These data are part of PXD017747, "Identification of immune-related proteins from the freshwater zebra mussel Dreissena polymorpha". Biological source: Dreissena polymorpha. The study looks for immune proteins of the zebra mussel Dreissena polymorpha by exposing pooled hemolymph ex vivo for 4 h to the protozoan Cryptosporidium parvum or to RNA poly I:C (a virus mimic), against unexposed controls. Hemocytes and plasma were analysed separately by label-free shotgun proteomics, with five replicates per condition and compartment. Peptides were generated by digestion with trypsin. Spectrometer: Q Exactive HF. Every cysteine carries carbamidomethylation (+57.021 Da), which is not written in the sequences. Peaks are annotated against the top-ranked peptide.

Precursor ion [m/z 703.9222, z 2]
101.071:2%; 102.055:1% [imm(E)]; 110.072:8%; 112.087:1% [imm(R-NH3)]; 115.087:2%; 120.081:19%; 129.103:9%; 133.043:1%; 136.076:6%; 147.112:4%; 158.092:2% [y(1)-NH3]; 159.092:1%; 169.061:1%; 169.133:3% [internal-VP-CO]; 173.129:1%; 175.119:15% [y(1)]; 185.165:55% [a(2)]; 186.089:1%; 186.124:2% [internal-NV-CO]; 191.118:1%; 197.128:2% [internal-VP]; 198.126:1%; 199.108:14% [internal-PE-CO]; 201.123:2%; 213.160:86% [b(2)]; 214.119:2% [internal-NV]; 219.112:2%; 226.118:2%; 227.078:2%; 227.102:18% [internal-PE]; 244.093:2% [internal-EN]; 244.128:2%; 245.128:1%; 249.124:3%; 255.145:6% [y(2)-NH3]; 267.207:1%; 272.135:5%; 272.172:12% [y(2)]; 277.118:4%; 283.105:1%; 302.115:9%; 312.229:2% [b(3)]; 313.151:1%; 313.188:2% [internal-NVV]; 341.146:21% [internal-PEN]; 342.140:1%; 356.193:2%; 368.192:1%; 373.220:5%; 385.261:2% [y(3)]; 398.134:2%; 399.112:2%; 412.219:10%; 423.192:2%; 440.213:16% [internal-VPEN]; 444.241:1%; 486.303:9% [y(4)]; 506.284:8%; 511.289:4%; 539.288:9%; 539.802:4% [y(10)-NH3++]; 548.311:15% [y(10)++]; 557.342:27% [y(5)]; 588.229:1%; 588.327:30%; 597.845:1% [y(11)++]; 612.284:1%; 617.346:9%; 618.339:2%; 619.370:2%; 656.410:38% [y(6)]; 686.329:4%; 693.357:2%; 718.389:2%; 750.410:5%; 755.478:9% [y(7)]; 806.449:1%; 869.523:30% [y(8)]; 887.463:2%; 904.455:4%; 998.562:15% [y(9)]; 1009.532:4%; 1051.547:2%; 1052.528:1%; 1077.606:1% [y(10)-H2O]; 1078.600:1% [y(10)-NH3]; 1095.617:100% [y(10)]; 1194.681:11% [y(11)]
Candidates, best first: {"LVVPENVVATLPR": "99%"}
Modified residues: none; Formula: C64H111N17O18; Theoretical neutral mass: 1405.8293 Da; Bond coverage: 11 of 12; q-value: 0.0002; From protein: Sushi, von Willebrand factor type A, EGF and pentraxin domain-containing protein 1 (DPMN_082738, A0A9D3Y9T2); Residues: 2789-2801; Taxon: Dreissena polymorpha; Observed mass: 1405.830 Da